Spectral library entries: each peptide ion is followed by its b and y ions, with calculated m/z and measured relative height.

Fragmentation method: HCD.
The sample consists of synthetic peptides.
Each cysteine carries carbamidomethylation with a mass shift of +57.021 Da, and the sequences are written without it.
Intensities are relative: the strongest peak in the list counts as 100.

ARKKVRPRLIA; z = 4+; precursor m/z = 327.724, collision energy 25
```
(228.146 11) = b2
(242.671 26) = b4++
(247.173 10) = b6+++
(331.558 49) = b8+++
(356.240 21) = b3
(369.252 54) = b9+++
(370.256 12) = b6++
(406.947 33) = b10+++
(412.777 100) = y7++
(412.951 56) = y10+++
(476.824 56) = y8++
(540.872 11) = y9++
```

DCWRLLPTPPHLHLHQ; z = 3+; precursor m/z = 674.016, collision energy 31
```
(147.076 37) = y1
(276.065 3) = b2
(284.135 28) = y2
(309.626 4) = b4++
(366.168 3) = b5++
(392.714 15) = y6++
(397.219 5) = y3
(422.710 8) = b6++
(441.241 18) = y7++
(471.237 13) = b7++
(489.767 100) = y8++
(521.761 10) = b8++
(534.278 16) = y4
(618.245 10) = b4
(645.359 3) = y11++
(647.362 11) = y5
(687.343 9) = b11++
(731.329 21) = b5
(743.885 3) = b12++
(784.421 24) = y6
(812.414 23) = b13++
(844.413 67) = b6
(868.956 16) = b14++
(881.474 56) = y7
(937.486 14) = b15++
(978.527 37) = y8
(1042.514 80) = b8
(1176.627 4) = y10
```

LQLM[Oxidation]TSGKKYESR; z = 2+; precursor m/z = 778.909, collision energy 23
```
(175.119 7) = y1
(242.150 37) = b2
(262.151 54) = y2
(355.234 10) = b3
(391.194 6) = y3
(502.269 10) = b4
(554.257 14) = y4
(601.795 19) = y10++
(603.317 7) = b5
(658.337 100) = y11++
(682.352 16) = y5
(690.349 6) = b6
(722.367 27) = y12++
(810.447 9) = y6
(867.468 17) = y7
(875.466 12) = b8
(954.500 16) = y8
(1003.560 9) = b9
(1055.548 20) = y9
(1202.583 15) = y10
(1295.666 37) = b11
(1315.667 22) = y11
```

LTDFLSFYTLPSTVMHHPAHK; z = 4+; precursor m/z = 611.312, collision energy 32
```
(147.113 5) = y1
(215.139 13) = b2
(284.172 8) = y2
(295.164 1) = y5++
(330.166 6) = b3
(355.209 3) = y3
(363.693 1) = y6++
(414.545 13) = y11+++
(429.214 1) = y7++
(452.262 20) = y4
(477.234 8) = b4
(478.748 1) = y8++
(529.272 6) = y9++
(572.788 9) = y10++
(589.320 8) = y5
(590.318 7) = b5
(621.314 100) = y11++
(664.329 1) = b17+++
(677.350 4) = b6
(677.856 9) = y12++
(726.379 8) = y6
(728.380 12) = y13++
(809.912 8) = y14++
(824.419 5) = b7
(857.420 8) = y7
(883.446 2) = y15++
(926.962 3) = y16++
(927.461 3) = b16++
(956.488 2) = y8
(983.504 1) = y17++
(987.482 1) = b8
(1057.536 2) = y9
(1088.530 2) = b9
(1114.552 1) = y19++
(1144.568 2) = y10
(1201.614 1) = b10
(1241.621 6) = y11
```